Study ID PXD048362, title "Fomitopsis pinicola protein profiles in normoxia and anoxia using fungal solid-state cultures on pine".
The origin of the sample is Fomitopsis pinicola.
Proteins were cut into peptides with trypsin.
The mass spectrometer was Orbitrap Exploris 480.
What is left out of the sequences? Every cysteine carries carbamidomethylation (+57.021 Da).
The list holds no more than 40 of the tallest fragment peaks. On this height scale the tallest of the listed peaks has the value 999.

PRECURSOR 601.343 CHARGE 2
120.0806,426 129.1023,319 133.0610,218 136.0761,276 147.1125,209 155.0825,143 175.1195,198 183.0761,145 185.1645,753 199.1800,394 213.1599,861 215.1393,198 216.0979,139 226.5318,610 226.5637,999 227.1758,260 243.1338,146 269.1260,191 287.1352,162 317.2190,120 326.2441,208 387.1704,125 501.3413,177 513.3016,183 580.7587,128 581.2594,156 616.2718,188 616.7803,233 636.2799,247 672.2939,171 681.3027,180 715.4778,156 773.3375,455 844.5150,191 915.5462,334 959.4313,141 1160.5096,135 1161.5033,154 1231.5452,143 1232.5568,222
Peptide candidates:
- ASQAETLALAVK [0.99]
Modified residues: none
Formula: C52H92N14O18
Bonds covered: 6 of 11
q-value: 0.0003
Source protein: 2-isopropylmalate synthase (FOMPIDRAFT_1025911, S8F006)
Observed mass: 1200.671 Da
Order taken from the database: A1-Q3, T6-L7, A8-L9, A10-V11
Peak identities:
ion	m/z
y1	147.1125
y3	317.2190
y5	501.3413
y7	715.4778
y8	844.5150
y9	915.5462
b3	287.1352
y1-18	129.1023
y10-18^2	513.3016
b3-18	269.1260